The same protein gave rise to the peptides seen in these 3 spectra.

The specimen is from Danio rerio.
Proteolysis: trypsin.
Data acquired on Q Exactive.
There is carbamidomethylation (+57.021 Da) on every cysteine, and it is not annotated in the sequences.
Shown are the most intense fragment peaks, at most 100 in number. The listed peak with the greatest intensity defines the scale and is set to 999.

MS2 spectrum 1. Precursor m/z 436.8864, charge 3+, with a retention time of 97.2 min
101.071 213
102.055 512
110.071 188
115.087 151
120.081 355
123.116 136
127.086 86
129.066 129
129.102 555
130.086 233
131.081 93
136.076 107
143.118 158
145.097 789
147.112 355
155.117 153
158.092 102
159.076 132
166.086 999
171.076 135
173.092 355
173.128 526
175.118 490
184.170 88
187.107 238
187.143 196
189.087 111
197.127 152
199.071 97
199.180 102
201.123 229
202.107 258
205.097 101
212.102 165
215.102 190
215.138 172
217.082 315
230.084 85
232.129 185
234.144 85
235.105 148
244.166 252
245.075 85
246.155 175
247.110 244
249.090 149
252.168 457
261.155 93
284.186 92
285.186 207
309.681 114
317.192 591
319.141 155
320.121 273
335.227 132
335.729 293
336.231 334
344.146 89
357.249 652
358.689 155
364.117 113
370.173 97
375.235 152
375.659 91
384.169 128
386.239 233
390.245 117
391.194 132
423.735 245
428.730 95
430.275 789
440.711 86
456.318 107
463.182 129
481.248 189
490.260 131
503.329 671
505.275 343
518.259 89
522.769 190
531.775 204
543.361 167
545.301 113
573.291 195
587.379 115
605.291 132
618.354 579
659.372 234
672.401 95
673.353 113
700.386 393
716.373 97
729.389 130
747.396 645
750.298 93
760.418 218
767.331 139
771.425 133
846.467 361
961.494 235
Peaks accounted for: 147.112 (y1 +K); 234.144 (y2 +S); 390.245 (y3 +R); 503.329 (y4 +L); 252.168 (y4 2+); 618.354 (y5 +D); 309.681 (y5 2+); 747.396 (y6 +E); 846.467 (y7 +V); 423.735 (y7 2+); 961.494 (y8 +D); 481.248 (y8 2+); 531.775 (y9 2+ +T); 605.291 (y10 2+ +M(ox)); 247.110 (b2 +VM(ox)); 463.182 (b4 +TD); 129.102 (y1-H2O); 130.086 (y1-NH3); 729.389 (y6-H2O); 522.769 (y9-H2O 2+); 573.291 (y10-CH4SO 2+); 344.146 (int. DVE); 364.117 (int. M(ox)TD); 102.055 (immonium E)
Match: VM(ox)TDVEDLRSK
Est. probability: 99%
Not ruled out: none
Likely interfering peptide: KNHEEELLAAR (3+, m/z 437.23): 175.118 (y1); 246.155 (y2); 317.192 (y3); 430.275 (y4); 543.361 (y5); 672.401 (y6); 767.331 (b6)

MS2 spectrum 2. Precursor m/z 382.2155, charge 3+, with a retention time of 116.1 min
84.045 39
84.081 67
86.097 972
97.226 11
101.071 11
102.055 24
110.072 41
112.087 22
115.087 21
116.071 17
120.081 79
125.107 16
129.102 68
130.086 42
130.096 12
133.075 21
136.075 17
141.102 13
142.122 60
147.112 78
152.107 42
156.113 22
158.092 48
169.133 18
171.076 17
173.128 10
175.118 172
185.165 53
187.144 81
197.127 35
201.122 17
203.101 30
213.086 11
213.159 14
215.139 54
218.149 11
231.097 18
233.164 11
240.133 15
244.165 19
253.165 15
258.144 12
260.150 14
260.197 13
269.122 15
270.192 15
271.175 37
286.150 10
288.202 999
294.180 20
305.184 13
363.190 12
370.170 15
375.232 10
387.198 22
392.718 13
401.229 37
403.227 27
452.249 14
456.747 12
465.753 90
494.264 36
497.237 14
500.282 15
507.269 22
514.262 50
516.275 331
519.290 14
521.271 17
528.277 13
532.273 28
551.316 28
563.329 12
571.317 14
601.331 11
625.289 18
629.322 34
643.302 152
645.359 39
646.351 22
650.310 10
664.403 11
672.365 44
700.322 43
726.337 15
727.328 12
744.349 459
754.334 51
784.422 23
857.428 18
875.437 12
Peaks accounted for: 175.118 (y1 +R); 288.202 (y2 +L); 403.227 (y3 +D); 532.273 (y4 +E); 645.359 (y5 +L); 401.229 (y6 2+ +R); 465.753 (y7 2+ +E); 516.275 (y8 2+ +T); 215.139 (b2 +LT); 500.282 (b4 +ER); 857.428 (b7 +LED); 158.092 (y1-NH3); 270.192 (y2-H2O); 271.175 (y2-NH3); 514.262 (y4-H2O); 784.422 (y6-NH3); 392.718 (y6-NH3 2+); 456.747 (y7-H2O 2+); 507.269 (y8-H2O 2+); 197.127 (b2-H2O); 363.190 (b6-NH3 2+); 187.144 (a2); 203.101 (int. TE-CO); 213.086 (int. TE-H2O); 231.097 (int. TE); 286.150 (int. ER); 387.198 (int. TER); 528.277 (int. ERLE); 84.045 (immonium E-H2O); 86.097 (immonium L/I); 102.055 (immonium E); 112.087 (immonium R-NH3)
Match: LTERLEDLR
Est. probability: 99%
Not ruled out: none

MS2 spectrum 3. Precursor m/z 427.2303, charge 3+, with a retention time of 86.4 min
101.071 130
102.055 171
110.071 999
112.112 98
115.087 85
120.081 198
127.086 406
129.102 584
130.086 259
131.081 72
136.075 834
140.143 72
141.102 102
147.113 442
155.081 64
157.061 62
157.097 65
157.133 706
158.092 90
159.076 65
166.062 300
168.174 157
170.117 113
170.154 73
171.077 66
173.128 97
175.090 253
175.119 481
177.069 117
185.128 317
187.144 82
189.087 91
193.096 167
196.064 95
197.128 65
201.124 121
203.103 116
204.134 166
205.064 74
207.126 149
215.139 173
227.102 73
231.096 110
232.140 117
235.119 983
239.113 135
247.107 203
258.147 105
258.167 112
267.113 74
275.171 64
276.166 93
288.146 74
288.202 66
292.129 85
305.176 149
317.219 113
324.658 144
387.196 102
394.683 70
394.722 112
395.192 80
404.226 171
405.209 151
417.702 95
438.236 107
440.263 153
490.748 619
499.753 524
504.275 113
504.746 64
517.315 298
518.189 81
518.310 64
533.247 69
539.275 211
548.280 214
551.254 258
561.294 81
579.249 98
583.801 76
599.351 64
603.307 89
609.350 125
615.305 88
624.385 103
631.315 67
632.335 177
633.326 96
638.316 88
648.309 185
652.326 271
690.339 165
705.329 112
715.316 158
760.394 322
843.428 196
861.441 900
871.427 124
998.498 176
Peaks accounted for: 175.119 (y1 +R); 276.166 (y2 +T); 404.226 (y3 +Q); 632.335 (y5 +DL); 760.394 (y6 +Q); 861.441 (y7 +T); 998.498 (y8 +H); 499.753 (y8 2+); 548.280 (y9 2+ +P); 583.801 (y10 2+ +A); 185.128 (b2 +IA); 158.092 (y1-NH3); 387.196 (y3-NH3); 615.305 (y5-NH3); 843.428 (y7-H2O); 490.748 (y8-H2O 2+); 539.275 (y9-H2O 2+); 631.315 (b6-NH3); 157.133 (a2); 579.249 (int. PHTQD); 101.071 (immonium Q); 110.071 (immonium H)
Match: IAPHTQDLQTR
Est. probability: 99%
Not ruled out: none

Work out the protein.
Apolipoprotein A-Ia (apoa1a, O42363).

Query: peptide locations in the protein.
VMTDVEDLRSK (106-116), LTERLEDLR (194-202), IAPHTQDLQTR (227-237).

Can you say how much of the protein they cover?
Residues covered: 31; residues in the protein: 262; coverage: 12%.